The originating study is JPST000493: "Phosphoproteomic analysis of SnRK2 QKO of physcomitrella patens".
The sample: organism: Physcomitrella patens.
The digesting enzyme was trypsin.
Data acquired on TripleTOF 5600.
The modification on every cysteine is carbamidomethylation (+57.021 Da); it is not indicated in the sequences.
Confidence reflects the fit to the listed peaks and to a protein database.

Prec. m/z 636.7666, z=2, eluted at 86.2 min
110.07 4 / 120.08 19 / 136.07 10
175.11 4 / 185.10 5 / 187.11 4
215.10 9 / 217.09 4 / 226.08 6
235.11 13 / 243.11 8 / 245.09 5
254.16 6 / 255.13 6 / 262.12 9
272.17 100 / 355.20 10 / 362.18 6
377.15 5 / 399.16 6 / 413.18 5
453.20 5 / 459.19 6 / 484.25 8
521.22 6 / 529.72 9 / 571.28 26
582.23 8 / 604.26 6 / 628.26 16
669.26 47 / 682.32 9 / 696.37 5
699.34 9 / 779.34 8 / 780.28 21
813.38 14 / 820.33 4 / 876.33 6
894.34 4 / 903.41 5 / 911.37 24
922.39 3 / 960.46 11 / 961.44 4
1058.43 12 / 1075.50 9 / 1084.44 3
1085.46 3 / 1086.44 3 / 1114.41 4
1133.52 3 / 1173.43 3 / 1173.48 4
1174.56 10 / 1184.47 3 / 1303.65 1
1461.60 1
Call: VDFNQSET[Phospho]PR - high
Formula: C50H78N15O22P
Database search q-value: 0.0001
Observed mass: 1271.519 Da
Order taken from the database: V1-D2, P9-R10
Marked peaks:
110.07 4 unassigned / 120.08 19 immonium F / 136.07 10 unassigned
175.11 4 unassigned / 185.10 5 unassigned / 187.11 4 a2
215.10 9 b2 / 217.09 4 unassigned / 226.08 6 unassigned
235.11 13 unassigned / 243.11 8 NQ internal / 245.09 5 unassigned
254.16 6 unassigned / 255.13 6 unassigned / 262.12 9 FN internal
272.17 100 y2 / 355.20 10 unassigned / 362.18 6 unassigned
377.15 5 DFN internal / 399.16 6 y6^2+ / 413.18 5 unassigned
453.20 5 unassigned / 459.19 6 b4-NH3 / 484.25 8 y4-H3PO4
521.22 6 y8-NH3^2+ / 529.72 9 y8^2+ / 571.28 26 y5-H3PO4
582.23 8 y4 / 604.26 6 unassigned / 628.26 16 precursor-NH3^2+
669.26 47 y5 / 682.32 9 unassigned / 696.37 5 unassigned
699.34 9 y6-H3PO4 / 779.34 8 unassigned / 780.28 21 y6-NH3
813.38 14 y7-H3PO4 / 820.33 4 b7 / 876.33 6 unassigned
894.34 4 y7-NH3 / 903.41 5 unassigned / 911.37 24 y7
922.39 3 unassigned / 960.46 11 y8-H3PO4 / 961.44 4 unassigned
1058.43 12 y8 / 1075.50 9 y9-H3PO4 / 1084.44 3 unassigned
1085.46 3 unassigned / 1086.44 3 unassigned / 1114.41 4 unassigned
1133.52 3 unassigned / 1173.43 3 unassigned / 1173.48 4 unassigned
1174.56 10 unassigned / 1184.47 3 unassigned / 1303.65 1 unassigned
1461.60 1 unassigned